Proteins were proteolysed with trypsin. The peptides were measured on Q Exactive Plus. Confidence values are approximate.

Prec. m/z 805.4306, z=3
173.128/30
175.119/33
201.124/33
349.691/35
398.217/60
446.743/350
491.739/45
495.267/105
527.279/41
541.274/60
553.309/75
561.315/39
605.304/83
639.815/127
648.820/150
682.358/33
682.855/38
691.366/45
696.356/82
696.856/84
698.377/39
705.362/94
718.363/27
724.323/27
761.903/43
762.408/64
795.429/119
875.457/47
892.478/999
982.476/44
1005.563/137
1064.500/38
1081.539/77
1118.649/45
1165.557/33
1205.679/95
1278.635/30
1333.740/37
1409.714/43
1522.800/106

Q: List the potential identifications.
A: KASAHPFENVQSLLPPHSWLR, 99%

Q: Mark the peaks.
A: {"173.128": "SL-CO internal", "175.119": "y1", "201.124": "SL internal", "349.691": "y5++", "398.217": "y6++", "446.743": "y7++", "491.739": "b9++", "495.267": "b5", "541.274": "b10++", "561.315": "y4", "605.304": "b11++", "639.815": "b12-H2O++", "648.820": "b12++", "696.356": "b13-H2O++", "696.856": "b13-H2O++ isotope", "698.377": "y5", "705.362": "b13++", "718.363": "PPHSWL internal", "761.903": "b14++", "762.408": "b14++ isotope", "795.429": "y6", "875.457": "y7-NH3", "892.478": "y7", "982.476": "b9", "1005.563": "y8", "1081.539": "b10", "1118.649": "y9", "1205.679": "y10", "1333.740": "y11", "1409.714": "b13", "1522.800": "b14"}

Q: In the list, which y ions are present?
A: y1, y4, y5, y6, y7, y8, y9, y10 and y11.

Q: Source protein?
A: Clustered mitochondria protein (FMT, F4J5S1), residues 359 to 379 (not unique: other genes encoding it, 5).